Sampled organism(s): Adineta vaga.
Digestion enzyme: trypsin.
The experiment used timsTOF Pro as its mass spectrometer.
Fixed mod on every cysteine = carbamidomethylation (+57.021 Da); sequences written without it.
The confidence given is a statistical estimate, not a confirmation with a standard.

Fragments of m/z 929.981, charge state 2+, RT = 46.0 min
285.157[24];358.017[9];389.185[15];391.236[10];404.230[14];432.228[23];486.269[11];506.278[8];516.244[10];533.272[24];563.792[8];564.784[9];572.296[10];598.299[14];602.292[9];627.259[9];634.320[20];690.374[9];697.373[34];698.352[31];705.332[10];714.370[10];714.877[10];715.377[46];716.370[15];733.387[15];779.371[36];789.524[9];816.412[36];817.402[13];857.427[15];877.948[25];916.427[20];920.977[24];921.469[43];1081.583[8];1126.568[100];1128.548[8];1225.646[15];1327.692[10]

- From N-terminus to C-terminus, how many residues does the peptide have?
  17 residues.

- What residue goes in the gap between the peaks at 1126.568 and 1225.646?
  That is a gap of 99.078, so it matches valine (V) (residue mass 99.068).

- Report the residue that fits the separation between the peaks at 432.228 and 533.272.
  The gap equals 101.044 and corresponds to threonine (T), which has a residue mass of 101.048.

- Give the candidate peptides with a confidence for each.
  1. NLGFTTVPLHGQMSQTK (very strong)

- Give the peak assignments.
  285.157  b3
404.230  a4
432.228  b4
516.244  b5-NH3
533.272  b5
563.792  y10^2
634.320  b6
705.332  y6-NH3
714.370  y13^2
714.877  y13^2 M+1
715.377  b7-H2O
716.370  b7-NH3
733.387  b7
779.371  y7
816.412  y15^2
916.427  y8
920.977  prec-H2O^2
921.469  prec-NH3^2
1126.568  y10
1225.646  y11

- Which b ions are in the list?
  b3, b4, b5, b6 and b7.

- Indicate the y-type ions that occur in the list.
  y7, y8, y10, y11, y13 and y15.

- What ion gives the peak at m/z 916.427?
  At m/z 916.427: y8, corresponding to the last 8 residues (HGQMSQTK), charge 1+.